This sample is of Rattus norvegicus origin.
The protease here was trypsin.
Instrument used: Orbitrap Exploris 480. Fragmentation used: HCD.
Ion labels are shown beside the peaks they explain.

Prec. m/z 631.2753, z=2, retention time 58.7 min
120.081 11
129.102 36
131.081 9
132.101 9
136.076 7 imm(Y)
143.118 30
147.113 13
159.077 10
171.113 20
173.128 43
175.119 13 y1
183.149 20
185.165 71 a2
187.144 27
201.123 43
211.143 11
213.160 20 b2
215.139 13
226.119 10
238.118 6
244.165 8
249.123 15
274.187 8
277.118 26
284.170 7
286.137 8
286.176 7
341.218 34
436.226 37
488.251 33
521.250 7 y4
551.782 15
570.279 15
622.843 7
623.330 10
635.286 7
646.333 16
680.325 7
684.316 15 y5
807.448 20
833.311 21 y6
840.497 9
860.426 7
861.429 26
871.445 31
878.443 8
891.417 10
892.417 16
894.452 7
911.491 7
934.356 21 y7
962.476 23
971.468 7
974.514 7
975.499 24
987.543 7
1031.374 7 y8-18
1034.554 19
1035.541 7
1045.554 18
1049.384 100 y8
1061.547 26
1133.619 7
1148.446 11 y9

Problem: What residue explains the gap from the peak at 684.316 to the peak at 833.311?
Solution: That is a gap of 148.995, so it matches cysteine (C) with methylthio (MMTS) blocking (residue mass 148.997).

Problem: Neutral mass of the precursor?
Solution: The value is 1260.536 Da, the product of (m/z − 1.00728) and 2.

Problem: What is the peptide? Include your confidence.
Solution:
1. LVDTC[+45.9877]YQSMR (firm)
Likely interfering peptide: GLDPYNM[+15.9949]LPPK, 2+, precursor 630.82. Ions: y1 at 147.113; b2 at 171.113; y2 at 244.165; b3 at 286.137; y3 at 341.218; y7 at 878.443; y8 at 975.499